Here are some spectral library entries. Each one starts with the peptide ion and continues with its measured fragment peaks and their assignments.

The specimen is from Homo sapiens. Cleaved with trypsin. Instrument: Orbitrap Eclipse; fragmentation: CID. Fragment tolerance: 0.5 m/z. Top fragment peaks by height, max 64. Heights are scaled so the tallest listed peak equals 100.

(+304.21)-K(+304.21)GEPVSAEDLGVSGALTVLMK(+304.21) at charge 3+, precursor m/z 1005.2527
451.27, 27.4 <y1+> | 582.38, 37.2 <y2+> | 583.32, 7.1 <y2+ isotope> | 695.47, 59.2 <y3+> | 696.49, 11.8 <y3+ isotope> | 703.97, 7.6 <b8++> | 759.53, 15.4 | 761.54, 28.9 <b9++> | 794.50, 29.0 <y4+ or b2+> | 815.84, 13.2 |
816.55, 10.1 | 817.82, 25.0 <b10++> | 818.55, 13.8 | 846.56, 40.5 <b11++> | 865.66, 16.5 | 882.12, 7.3 | 887.09, 7.6 <b12-H2O++> | 893.50, 8.9 | 894.60, 8.4 | 895.79, 94.7 |
896.58, 33.4 | 900.16, 11.0 | 923.58, 10.3 <b3+> | 930.67, 15.1 <b13-H2O++> | 939.75, 41.5 <b13++> | 959.12, 16.4 <b14-H2O++> | 968.21, 19.6 <b14++> | 969.27, 8.3 | 971.95, 9.8 | 984.35, 7.7 |
985.29, 11.0 | 987.46, 8.2 | 989.51, 11.2 | 1046.23, 7.7 <y18++> | 1060.30, 76.2 <b16++> | 1079.60, 8.7 <y7+> | 1080.64, 7.7 | 1101.58, 23.2 | 1102.20, 15.1 | 1110.62, 31.5 <y19++ or b17++> |
1111.28, 27.5 | 1136.61, 21.0 <y8+> | 1137.68, 11.6 <y8+ isotope> | 1151.06, 65.3 <b18-H2O++> | 1151.75, 40.6 | 1160.04, 22.8 <b18++> | 1160.83, 17.8 | 1196.63, 11.1 | 1197.65, 9.3 | 1216.89, 100.0 <b19++> |
1217.86, 8.9 | 1223.73, 27.0 <y9+> | 1224.75, 13.3 <y9+ isotope> | 1282.30, 70.1 <b20++> | 1283.59, 21.3 | 1284.58, 9.5 | 1287.79, 9.8 | 1379.86, 10.3 <y11+> | 1380.85, 10.4 <y11+ isotope> | 1382.69, 11.0 |
1383.71, 7.7 | 1427.42, 11.2 | 1429.06, 14.7 | 1430.01, 15.2
Est. probability: 0.99

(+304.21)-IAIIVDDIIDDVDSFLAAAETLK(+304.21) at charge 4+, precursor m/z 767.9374
330.16, 7.1 | 407.84, 25.4 <b5++> | 418.33, 6.4 <b1+> | 443.19, 7.0 | 450.31, 6.9 | 451.32, 96.3 <y1+> | 452.29, 15.2 <y1+ isotope> | 522.90, 23.0 | 564.45, 26.8 <y2+> | 565.46, 14.5 |
579.50, 100.0 <b8++> | 580.49, 12.9 | 602.44, 22.1 <b3+> | 603.45, 5.2 <b3+ isotope> | 634.57, 9.0 <y9++> | 636.07, 79.8 <b9++> | 637.03, 9.0 | 665.43, 13.8 <y3+> | 678.01, 7.2 <y10++> | 715.51, 31.3 <b4+> |
716.52, 8.9 <b4+ isotope> | 726.58, 8.3 <y11-H2O++> | 735.64, 15.8 <y11++> | 751.26, 10.9 <b11++> | 794.49, 8.3 <y4+> | 800.67, 45.3 <b12++> | 801.59, 9.7 | 814.57, 9.1 <b5+> | 824.13, 5.2 | 830.12, 5.5 |
833.63, 7.2 <y13-H2O++> | 836.11, 6.5 | 842.68, 12.4 <y13++> | 861.61, 9.6 | 865.56, 5.6 <y5+> | 867.69, 18.0 | 868.45, 6.3 | 873.57, 8.2 | 874.18, 7.1 | 891.16, 19.4 <y14-H2O++> |
892.12, 7.9 | 900.17, 52.3 <y14++> | 901.28, 26.0 | 902.15, 12.1 | 947.78, 20.1 | 948.73, 5.7 | 956.78, 89.4 <y15++> | 957.54, 14.3 | 958.14, 6.6 | 965.95, 10.7 |
966.62, 11.4 | 1001.52, 10.0 | 1019.45, 6.3 | 1031.83, 19.3 <b16++> | 1032.67, 6.7 | 1044.64, 27.8 <b7+> | 1045.64, 11.5 <b7+ isotope> | 1067.33, 22.9 <b17++> | 1068.24, 5.5 | 1102.84, 9.7 <b18++> |
1128.36, 9.1 <y18++> | 1157.72, 5.6 <b8+> | 1330.62, 9.0 | 1348.66, 7.5
Est. probability: 0.99

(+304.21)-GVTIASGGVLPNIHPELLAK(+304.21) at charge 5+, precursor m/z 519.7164
258.11, 19.0 | 261.76, 36.2 <y2++> | 281.12, 41.6 | 282.07, 53.4 | 329.33, 17.5 | 338.32, 22.2 | 373.14, 43.2 | 373.88, 65.5 | 387.56, 9.3 | 388.31, 10.7 |
405.23, 9.9 | 408.38, 9.6 | 416.01, 11.9 | 417.36, 40.0 | 423.15, 38.7 | 429.25, 11.9 | 435.19, 28.2 | 436.93, 42.7 | 445.97, 9.7 | 451.34, 92.0 <y1+> |
452.34, 20.2 <y1+ isotope> | 457.49, 23.4 | 458.57, 10.4 | 461.34, 12.7 <b2+> | 463.14, 20.6 | 474.37, 30.1 | 476.40, 12.1 | 479.47, 24.2 | 480.89, 18.2 | 492.21, 100.0 |
498.03, 9.7 | 502.18, 32.9 | 503.20, 11.0 | 504.17, 84.2 | 505.59, 12.3 | 510.91, 27.5 | 532.59, 18.1 | 550.22, 13.5 | 562.36, 13.7 <b3+> | 569.27, 57.1 <y13+++> |
578.51, 15.9 | 580.51, 27.3 <b10++> | 582.46, 11.9 | 588.25, 84.1 <y14+++> | 617.27, 96.3 | 621.08, 9.7 | 640.84, 24.4 | 648.33, 91.4 | 651.99, 23.8 | 654.33, 71.2 |
656.57, 12.7 | 675.48, 25.6 <b4+> | 676.48, 11.6 <b4+ isotope> | 685.98, 89.4 <b12++> | 691.91, 59.5 | 692.59, 14.8 | 700.00, 26.1 | 703.43, 9.9 | 718.56, 74.6 <y10++> | 719.56, 10.8 |
746.50, 13.0 <b5+> | 774.75, 19.4 | 775.57, 13.6 | 914.47, 9.4
Est. probability: 0.99